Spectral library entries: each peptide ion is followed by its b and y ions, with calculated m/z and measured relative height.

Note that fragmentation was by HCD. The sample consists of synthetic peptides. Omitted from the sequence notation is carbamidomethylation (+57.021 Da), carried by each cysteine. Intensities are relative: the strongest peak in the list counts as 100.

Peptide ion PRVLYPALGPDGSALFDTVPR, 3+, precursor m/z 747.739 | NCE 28
175.119	17	y1
272.172	33	y2
363.719	19	b6(2+)
399.237	15	b7(2+)
455.779	13	b8(2+)
466.314	11	b4
472.288	38	y4
587.315	52	y5
590.330	12	b11(2+)
618.840	14	b12(2+)
629.377	51	b5
637.822	74	y12(2+)
662.356	28	b13(2+)
666.333	65	y13(2+)
697.875	16	b14(2+)
722.875	13	y14(2+)
734.383	100	y6
754.417	27	b15(2+)
797.467	67	b7
806.920	23	y16(2+)
847.467	60	y7
888.452	12	y17(2+)
910.551	99	b8
918.504	51	y8
967.572	78	b9
994.528	35	y19(2+)
1005.536	23	y9
1062.558	38	y10
1177.585	20	y11
1274.638	23	y12
1331.659	23	y13
1394.743	12	b14

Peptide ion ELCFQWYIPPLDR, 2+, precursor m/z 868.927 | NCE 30
175.119	8	y1
243.134	2	b2
290.146	3	y2
403.165	9	b3
403.230	1	y3
500.283	5	y4
550.233	2	b4
597.336	100	y5
678.292	3	b5
710.420	14	y6
864.371	4	b6
873.483	25	y7
1027.434	4	b7
1059.562	20	y8
1140.518	2	b8
1187.621	8	y9
1334.689	6	y10
1494.720	1	y11

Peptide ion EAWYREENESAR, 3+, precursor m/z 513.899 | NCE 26
175.119	3	y1
246.156	3	y2
333.188	23	y3
462.231	12	y4
495.734	49	y8(2+)
576.274	22	y5
577.265	100	y9(2+)
670.305	77	y10(2+)
705.823	8	y11(2+)
706.331	3	b5

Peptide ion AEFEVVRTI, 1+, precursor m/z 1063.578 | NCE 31
201.087	16	b2
233.150	5	y2
348.155	26	b3
389.251	14	y3
477.198	88	b4
488.319	11	y4
576.266	61	b5
587.388	48	y5
675.335	14	b6
716.430	3	y6
831.436	51	b7
863.499	100	y7
932.484	19	b8
992.541	3	y8

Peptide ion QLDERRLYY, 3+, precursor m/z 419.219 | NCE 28
182.081	24	y1
242.150	1	b2
345.145	4	y2
357.177	1	b3
385.719	12	y5(2+)
450.240	100	y6(2+)
456.257	1	b7(2+)
507.754	72	y7(2+)
537.788	4	b8(2+)
564.296	25	y8(2+)
614.330	1	y4

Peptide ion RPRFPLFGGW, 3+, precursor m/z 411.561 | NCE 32
205.097	42	y1
205.635	15	b3(2+)
254.161	4	b2
262.119	27	y2
279.169	9	b4(2+)
327.695	14	b5(2+)
384.237	43	b6(2+)
457.772	20	b7(2+)
486.282	70	b8(2+)
514.793	100	b9(2+)
654.383	4	b5
767.468	7	b6

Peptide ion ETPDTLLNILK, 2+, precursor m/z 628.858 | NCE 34
147.113	21	y1
231.098	15	b2
260.197	20	y2
373.281	8	y3
487.324	27	y4
513.813	100	y9(2+)
564.337	3	y10(2+)
600.408	43	y5
713.492	27	y6
814.540	56	y7
929.567	57	y8
1026.619	57	y9

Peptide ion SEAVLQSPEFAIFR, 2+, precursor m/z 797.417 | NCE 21
175.119	5	y1
217.082	10	b2
288.119	57	b3
322.187	18	y2
387.187	86	b4
435.271	8	y3
440.240	1	y7(2+)
483.756	1	y8(2+)
500.271	59	b5
506.309	7	y4
547.785	4	y9(2+)
604.327	11	y10(2+)
628.330	41	b6
653.377	4	y5
653.861	11	y11(2+)
689.380	15	y12(2+)
715.362	35	b7
753.901	1	y13(2+)
782.420	2	y6
812.415	1	b8
879.472	74	y7
941.457	2	b9
966.504	100	y8
1088.526	2	b10
1094.563	71	y9
1159.563	3	b11
1207.647	54	y10
1272.647	5	b12
1306.715	5	y11
1377.753	2	y12
1419.715	2	b13

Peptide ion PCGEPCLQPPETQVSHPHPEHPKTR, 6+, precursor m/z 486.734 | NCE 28
175.119	13	y1
251.161	56	y4(2+)
258.091	20	b2
276.167	11	y2
315.112	16	b3
319.690	13	y5(2+)
366.865	29	y9(3+)
432.738	36	y7(2+)
441.562	21	y11(3+)
444.155	100	b4
474.585	39	y12(3+)
501.314	31	y4
517.271	25	y13(3+)
541.208	19	b5
549.794	65	y9(2+)
550.953	38	y14(3+)
618.323	16	y10(2+)
626.319	95	y16(3+)
658.670	63	y17(3+)
661.839	34	y11(2+)
701.238	84	b6
711.373	12	y12(2+)
814.322	25	b7
825.927	17	y14(2+)
864.469	35	y7
942.381	12	b8

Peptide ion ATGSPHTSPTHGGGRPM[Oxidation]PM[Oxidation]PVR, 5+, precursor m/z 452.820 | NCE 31
173.092	55	b2
175.119	35	y1
371.240	19	y3
377.192	5	y10(3+)
430.212	6	y7(2+)
441.885	60	y12(3+)
500.243	12	b16(3+)
507.919	24	y14(3+)
508.262	23	y8(2+)
536.929	19	y15(3+)
565.284	25	y10(2+)
570.612	37	y16(3+)
593.795	100	y11(2+)
615.328	14	y5
616.298	36	y17(3+)
648.649	18	y18(3+)
662.324	25	y12(2+)
712.848	10	y13(2+)
761.374	17	y14(2+)
855.414	8	y16(2+)

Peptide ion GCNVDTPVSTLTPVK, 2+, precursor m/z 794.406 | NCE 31
147.113	8	y1
218.059	56	b2
246.181	3	y2
332.102	39	b3
343.234	53	y3
431.171	19	b4
444.282	26	y4
471.287	3	y9(2+)
546.198	4	b5
557.366	6	y5
647.245	9	b6
658.413	8	y6
745.445	21	y7
844.514	4	y8
941.567	100	y9
1042.614	38	y10
1157.641	89	y11
1256.710	17	y12
1370.753	13	y13

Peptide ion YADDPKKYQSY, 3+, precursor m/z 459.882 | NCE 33
182.081	33	y1
235.108	41	b2
269.113	29	y2
350.135	22	b3
397.172	3	y3
408.716	3	y6(2+)
409.706	1	b7(2+)
457.243	100	y7(2+)
465.162	16	b4
491.237	1	b8(2+)
514.756	4	y8(2+)
560.235	1	y4
572.269	5	y9(2+)
598.783	2	b10(2+)
607.788	19	y10(2+)
688.330	13	y5
816.425	16	y6
818.404	2	b7
913.478	5	y7
1028.505	1	y8

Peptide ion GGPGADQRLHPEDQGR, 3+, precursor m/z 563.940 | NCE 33
115.050	5	b2
175.119	10	y1
212.103	6	b3
269.124	9	b4
340.162	6	b5
351.164	79	y6(2+)
360.199	33	y3
419.694	3	y7(2+)
455.188	4	b6
475.226	10	y4
495.249	54	b10(2+)
543.776	6	b11(2+)
554.286	5	y9(2+)
604.269	12	y5
618.316	50	y10(2+)
665.810	8	b13(2+)
675.829	36	y11(2+)
701.321	100	y6
711.348	24	y12(2+)
739.858	78	y13(2+)
788.385	21	y14(2+)
838.380	5	y7
852.432	11	b9
989.491	25	b10

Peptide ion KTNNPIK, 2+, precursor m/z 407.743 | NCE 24
147.113	100	y1
230.150	13	b2
260.197	14	y2
585.336	15	y5
668.373	9	b6
686.383	19	y6